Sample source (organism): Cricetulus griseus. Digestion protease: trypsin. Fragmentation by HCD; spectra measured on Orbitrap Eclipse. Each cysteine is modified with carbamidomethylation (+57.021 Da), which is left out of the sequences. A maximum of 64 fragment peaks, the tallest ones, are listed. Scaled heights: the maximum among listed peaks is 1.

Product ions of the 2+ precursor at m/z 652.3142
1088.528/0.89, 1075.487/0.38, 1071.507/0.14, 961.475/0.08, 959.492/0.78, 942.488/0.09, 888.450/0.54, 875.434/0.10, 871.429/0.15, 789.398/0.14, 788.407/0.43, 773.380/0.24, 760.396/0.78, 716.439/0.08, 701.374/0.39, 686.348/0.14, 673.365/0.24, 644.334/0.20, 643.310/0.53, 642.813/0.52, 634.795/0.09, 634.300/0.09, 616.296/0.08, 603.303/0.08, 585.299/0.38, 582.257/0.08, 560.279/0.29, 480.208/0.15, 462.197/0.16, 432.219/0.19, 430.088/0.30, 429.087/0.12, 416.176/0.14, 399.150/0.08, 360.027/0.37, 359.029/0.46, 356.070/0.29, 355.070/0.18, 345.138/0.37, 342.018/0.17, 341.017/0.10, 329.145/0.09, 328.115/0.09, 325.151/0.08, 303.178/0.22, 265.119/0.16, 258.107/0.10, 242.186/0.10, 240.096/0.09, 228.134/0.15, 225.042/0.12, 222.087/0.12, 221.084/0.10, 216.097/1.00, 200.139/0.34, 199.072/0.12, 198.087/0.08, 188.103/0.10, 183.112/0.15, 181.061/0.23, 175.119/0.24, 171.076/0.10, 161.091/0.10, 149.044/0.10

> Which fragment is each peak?
216.10 b2 | 1088.53 y9 | 760.40 y6 | 959.49 y8 | 888.45 y7 | 643.31 precursor-H2O++ | 345.14 b3 | 560.28 y4 | 673.37 y5 | 175.12 y1 | 303.18 y2 | 432.22 y3 | 871.43 y7-NH3 | 416.18 b4 | 1071.51 y9-NH3 | 199.07 b2-NH3 | 258.11 int. QE | 188.10 a2 | 328.12 b3-NH3 | 240.10 int. QE-H2O | 329.15 int. QEA | 399.15 b4-NH3 | 198.09 b2-H2O

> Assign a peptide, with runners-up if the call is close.
1. SQEAQSLQEQR [very strong]

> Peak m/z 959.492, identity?
The m/z 959.492 peak is y8, meaning the last 8 residues (AQSLQEQR), charge 1+.

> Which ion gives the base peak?
The peak at m/z 216.097 comes from b2, that is, the first 2 residues (SQ), charge 1+.